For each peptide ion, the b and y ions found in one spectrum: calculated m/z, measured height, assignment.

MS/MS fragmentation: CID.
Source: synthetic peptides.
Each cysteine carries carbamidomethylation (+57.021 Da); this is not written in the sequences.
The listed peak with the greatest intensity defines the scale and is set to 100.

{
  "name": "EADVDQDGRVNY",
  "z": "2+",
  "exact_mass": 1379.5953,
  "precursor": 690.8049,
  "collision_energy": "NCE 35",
  "mz_values": [966.4276, 600.2680, 1085.4858, 723.3420, 986.4174, 608.3151, 851.4006, 296.1241, 590.7651, 395.1925, 773.2948, 551.2936, 658.2679, 530.2093, 543.2465, 1065.4960, 1180.5229, 415.1823, 316.1139, 533.2516, 626.2836, 483.7174, 830.3163, 1199.5287, 493.7123, 426.2039],
  "intensity_values": [100, 88, 69, 54, 48, 45, 39, 32, 31, 23, 17, 16, 16, 15, 15, 15, 15, 11, 10, 9, 6, 4, 4, 4, 3, 1],
  "ion": ["y8", "b11²⁺", "b10", "y6", "b9", "y5", "y7", "y2", "y10²⁺", "y3", "b7", "y4", "b6", "b5", "b10²⁺", "y9", "y10", "b4", "b3", "y9²⁺", "y11²⁺", "y8²⁺", "b8", "b11", "b9²⁺", "y7²⁺"]
}

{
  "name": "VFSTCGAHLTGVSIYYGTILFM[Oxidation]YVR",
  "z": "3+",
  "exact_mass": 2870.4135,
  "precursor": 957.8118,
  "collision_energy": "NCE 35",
  "mz_values": [844.4386, 731.3545, 1071.0404, 1299.6240, 1115.5918, 797.3901, 1014.4984, 1219.1058, 878.9218, 949.9897, 1058.5703, 1230.5936, 584.2861, 870.9551, 1144.5746, 1278.6552, 860.3719, 1131.5251, 1441.7184, 615.8004, 715.8585, 1074.5037, 1218.0923, 437.2507, 721.3629, 777.9049, 821.4209, 973.4560, 899.4658, 1006.5317, 1317.6256, 566.2662, 1430.7097, 595.2545, 639.8312, 1110.5797, 1313.1456, 479.2650, 529.7888, 652.2759, 659.3165, 537.7555, 1139.0905, 1740.9030, 723.3130, 274.1874, 422.7229, 487.2317, 558.2995, 1269.6296, 1386.6798, 1593.7729, 1641.8345, 430.6896, 435.2238, 292.6467],
  "intensity_values": [100, 96, 54, 46, 37, 36, 33, 33, 32, 29, 27, 27, 23, 23, 22, 22, 21, 19, 17, 16, 16, 16, 14, 13, 12, 12, 12, 12, 11, 11, 11, 10, 10, 9, 9, 9, 9, 8, 8, 8, 8, 7, 7, 7, 6, 3, 3, 3, 3, 3, 3, 3, 3, 2, 2, 1],
  "ion": ["y6", "y5", "b20²⁺", "b23²⁺", "y9", "b15²⁺", "b19²⁺", "y21²⁺", "b16²⁺", "y16²⁺", "y8", "b12", "y4", "y14²⁺", "b21²⁺", "y10", "b8", "b11", "y11", "b12²⁺", "b14²⁺", "b10", "b22²⁺", "y3", "y11²⁺", "y12²⁺", "y13²⁺", "b9", "y15²⁺", "y17²⁺", "b13", "b11²⁺", "b14", "b5", "y10²⁺", "y19²⁺", "y23²⁺", "y7²⁺", "y8²⁺", "b6", "b13²⁺", "b10²⁺", "y20²⁺", "y14", "b7", "y2", "y6²⁺", "b9²⁺", "y9²⁺", "y22²⁺", "y24²⁺", "b15", "y13", "b8²⁺", "b4", "y4²⁺"]
}

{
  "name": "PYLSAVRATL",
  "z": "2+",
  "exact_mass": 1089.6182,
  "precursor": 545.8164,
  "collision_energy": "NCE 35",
  "mz_values": [830.5094, 717.4254, 261.1234, 480.2691, 233.1496, 374.2074, 559.3562, 630.3933, 460.2878, 461.2395, 631.3450, 532.2766, 993.5728, 858.4832, 429.7452, 787.4461, 394.2267, 415.7584, 497.2900, 959.5309],
  "intensity_values": [100, 90, 64, 57, 51, 39, 30, 26, 19, 16, 15, 13, 10, 7, 6, 5, 4, 3, 3, 3],
  "ion": ["y8", "y7", "b2", "b9²⁺", "y2", "b3", "y5", "y6", "y4", "b4", "b6", "b5", "y9", "b8", "b8²⁺", "b7", "b7²⁺", "y8²⁺", "y9²⁺", "b9"]
}

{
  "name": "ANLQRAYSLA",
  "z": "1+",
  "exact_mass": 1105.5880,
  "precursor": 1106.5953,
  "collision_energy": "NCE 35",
  "mz_values": [1035.5582, 1017.5476, 583.3311, 904.4636, 921.5153, 817.4315, 654.3682, 680.3726, 808.4312, 427.2299],
  "intensity_values": [100, 61, 36, 22, 16, 13, 10, 8, 5, 3],
  "ion": ["y9", "b9", "b5", "b8", "y8", "b7", "b6", "y6", "y7", "b4"]
}

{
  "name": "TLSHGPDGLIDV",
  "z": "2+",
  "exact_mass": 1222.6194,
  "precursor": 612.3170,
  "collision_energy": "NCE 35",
  "mz_values": [553.7775, 991.5208, 878.4366, 496.2514, 233.1132, 593.3042, 302.1711, 561.7931, 215.1390, 346.1973, 439.2299, 516.3028, 708.3311, 1009.4949, 505.2511, 383.1799, 459.2813, 461.7351, 922.4629, 1106.5476, 631.3297, 765.3526, 354.6692],
  "intensity_values": [100, 42, 19, 18, 17, 13, 11, 6, 5, 5, 5, 5, 5, 5, 4, 3, 3, 3, 3, 3, 2, 2, 1],
  "ion": ["b11²⁺", "b10", "b9", "b5", "y2", "b6", "b3", "y11²⁺", "b2", "y3", "b4", "y5", "b7", "y10", "y10²⁺", "b8²⁺", "y4", "y9²⁺", "y9", "b11", "y6", "b8", "b7²⁺"]
}

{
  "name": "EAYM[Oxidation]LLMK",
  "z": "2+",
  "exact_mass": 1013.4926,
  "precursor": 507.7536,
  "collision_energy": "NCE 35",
  "mz_values": [278.1533, 407.7137, 391.2374, 147.1128, 651.3568, 737.3538, 814.4202, 443.2323, 868.3943],
  "intensity_values": [100, 67, 42, 25, 25, 25, 25, 17, 8],
  "ion": ["y2", "y6²⁺", "y3", "y1", "y5", "b6", "y6", "y7²⁺", "b7"]
}

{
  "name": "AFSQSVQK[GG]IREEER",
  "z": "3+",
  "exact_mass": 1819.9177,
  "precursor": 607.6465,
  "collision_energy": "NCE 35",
  "mz_values": [801.9133, 758.3973, 694.3680, 650.8521, 694.8677, 304.1616, 416.2196, 537.2885, 219.1128, 359.6776, 306.1448, 562.2467, 601.3178, 521.2354, 875.4476],
  "intensity_values": [100, 34, 33, 17, 16, 6, 4, 4, 3, 3, 2, 2, 2, 1, 1],
  "ion": ["y12²⁺", "y11²⁺", "y10²⁺", "y9²⁺", "b11²⁺", "y2", "y6²⁺", "y7²⁺", "b2", "y5²⁺", "b3", "y4", "y8²⁺", "b5", "y13²⁺"]
}